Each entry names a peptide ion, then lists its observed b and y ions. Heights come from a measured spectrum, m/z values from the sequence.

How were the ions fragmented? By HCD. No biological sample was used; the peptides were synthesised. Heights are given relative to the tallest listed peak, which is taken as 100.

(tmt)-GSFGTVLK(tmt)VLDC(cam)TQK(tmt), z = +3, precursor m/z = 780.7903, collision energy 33
376.276 25 y1
624.889 38 b8++
674.424 38 b9++
730.966 25 b10++
765.413 50 y4
788.479 100 b11++
880.440 12 y5
993.524 12 y6

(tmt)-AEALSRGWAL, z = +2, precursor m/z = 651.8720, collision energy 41
132.102 16 y1
203.139 17 y2
301.207 33 b1
389.218 3 y3
429.256 26 b6++
430.250 70 b2
457.766 10 b7++
501.287 100 b3
550.806 7 b8++
602.341 10 y5
614.371 91 b4
689.373 19 y6
701.403 43 b5
802.457 10 y7
873.494 39 y8
1002.537 19 y9

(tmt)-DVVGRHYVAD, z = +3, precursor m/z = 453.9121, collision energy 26
134.045 19 y1
205.082 30 y2
304.150 2 y3
345.197 3 b1
378.732 3 b5++
444.266 4 b2
447.261 54 b6++
508.270 1 y9++
528.793 100 b7++
578.327 86 b8++
600.355 2 b4
613.846 25 b9++
817.395 1 y7

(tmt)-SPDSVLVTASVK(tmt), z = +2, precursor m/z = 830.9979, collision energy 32
317.202 98 b1
376.276 79 y1
475.344 21 y2
529.282 100 b3
562.376 38 y3
616.314 21 b4
633.413 35 y4
672.900 4 y11++
715.382 49 b5
734.461 75 y5
828.466 60 b6
833.529 49 y6
927.535 46 b7
946.613 43 y7
1028.583 19 b8
1045.682 11 y8
1099.620 14 b9
1132.714 62 y9
1186.652 15 b10
1247.741 4 y10
1285.720 8 b11
1344.794 67 y11

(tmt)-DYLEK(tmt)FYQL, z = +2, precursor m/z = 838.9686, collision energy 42
132.102 1 y1
260.160 3 y2
345.197 100 b1
508.260 64 b2
554.326 33 b5++
621.345 39 b3
627.860 20 b6++
709.392 9 b7++
750.387 49 b4
773.421 5 b8++
927.550 8 y5
1056.593 6 y6
1107.645 2 b5
1169.677 3 y7
1254.714 1 b6
1332.740 2 y8

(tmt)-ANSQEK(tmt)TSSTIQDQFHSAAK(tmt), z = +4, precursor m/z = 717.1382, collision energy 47
301.207 61 b1
371.724 9 y5++
376.276 83 y1
415.250 21 b2
447.313 48 y2
502.282 12 b3
518.350 54 y3
558.824 24 b6++
605.382 100 y4
609.348 13 b7++
630.341 18 b4
652.864 17 b8++
687.372 15 y10++
696.380 34 b9++
737.896 24 y11++
742.441 23 y5
746.904 42 b10++
759.383 22 b5
803.446 16 b11++
867.475 10 b12++
924.989 27 b13++

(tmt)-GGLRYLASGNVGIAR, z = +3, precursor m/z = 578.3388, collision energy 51
175.119 100 y1
246.156 15 y2
287.192 13 b1
307.203 23 b4++
344.213 48 b2
359.240 4 y3
388.734 5 b5++
416.262 19 y4
445.276 4 b6++
457.297 34 b3
480.795 5 b7++
515.330 8 y5
524.311 5 b8++
552.822 15 b9++
609.843 36 b10++
613.398 2 b4
629.373 2 y6
659.377 1 b11++
686.394 8 y7
687.888 2 b12++
773.426 12 y8
776.462 1 b5
844.464 14 y9
957.548 6 y10
1104.636 2 b9
1120.611 3 y11
1218.679 4 b10

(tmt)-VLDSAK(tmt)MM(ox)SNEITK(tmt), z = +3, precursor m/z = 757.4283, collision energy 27
329.239 61 b1
376.276 44 y1
442.323 22 b2
477.323 44 y2
536.842 33 b6++
557.350 100 b3
590.407 33 y3
602.362 33 b7++
644.382 17 b4
675.880 22 b8++
715.419 11 b5
776.417 22 b10++
778.433 11 y9++
813.952 6 y10++
833.493 17 y5
840.939 28 b11++
857.468 78 y11++
897.481 22 b12++
914.981 17 y12++
920.525 39 y6
971.523 33 y13++

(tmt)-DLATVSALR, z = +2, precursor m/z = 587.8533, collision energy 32
175.119 100 y1
288.203 4 y2
345.197 54 b1
359.240 6 y3
446.272 9 y4
458.281 25 b2
529.318 32 b3
545.341 8 y5
630.366 49 b4
646.388 24 y6
717.425 38 y7
729.434 39 b5
816.466 49 b6
830.509 73 y8
887.504 68 b7
1000.588 37 b8

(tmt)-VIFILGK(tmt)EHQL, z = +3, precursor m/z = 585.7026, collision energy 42
132.102 5 y1
260.160 5 y2
329.239 45 b1
397.219 7 y3
442.323 66 b2
470.774 2 y6++
589.391 100 b3
615.423 34 b7++
679.944 57 b8++
702.475 41 b4
748.474 5 b9++
815.559 8 b5
872.581 3 b6
940.541 8 y6
1053.625 4 y7
1166.709 1 y8
1313.778 1 y9

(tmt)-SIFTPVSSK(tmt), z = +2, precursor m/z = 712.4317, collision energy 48
317.202 100 b1
376.276 15 y1
430.286 39 b2
463.308 11 y2
550.340 17 y3
577.355 20 b3
649.408 3 y4
678.402 7 b4
746.461 11 y5
847.509 1 y6